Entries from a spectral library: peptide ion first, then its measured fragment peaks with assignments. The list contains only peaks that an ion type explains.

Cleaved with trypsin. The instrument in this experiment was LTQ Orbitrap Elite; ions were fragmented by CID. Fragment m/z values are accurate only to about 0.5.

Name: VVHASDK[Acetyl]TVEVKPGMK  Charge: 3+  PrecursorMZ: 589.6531
-----
(880.5 3) [b8]
(834.6 4) [y15++]
(789.5 5) [y7 13C]
(788.5 11) [y7]
(785.2 29) [y14++]
(716.6 36) [y13++]
(681.2 14) [y12++]
(560.4 4) [y5]
(523.9 100) [y14+++]
(476.4 5) [b5-H2O]
(444.4 4) [y8++]
(432.0 12) [b8-H2O++ or y4]
(336.3 6) [b3]
-----
Estimated probability: 99%

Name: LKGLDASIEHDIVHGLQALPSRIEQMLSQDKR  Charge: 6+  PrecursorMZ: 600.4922
-----
(794.6 96) [y13++]
(633.6 100) [b18+++]
(303.3 29) [y2]
-----
Estimated probability: 98%

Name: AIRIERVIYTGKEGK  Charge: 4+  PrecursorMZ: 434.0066
-----
(701.1 28) [b12++]
(637.1 100) [b11++]
(619.4 9) [y6]
(608.5 25) [b10++]
(583.3 9) [b5]
(558.0 93) [b9++]
(518.3 30) [y5]
(510.9 82) [b13+++]
(476.5 98) [b8++]
(461.4 10) [y4]
(425.2 62) [b11+++]
(384.5 25) [y10+++]
(370.5 18) [b6++]
(333.2 17) [y3]
(315.2 25) [y3-H2O]
(204.1 20) [y2]
(136.0 8) [immonium Y]
-----
Estimated probability: 99%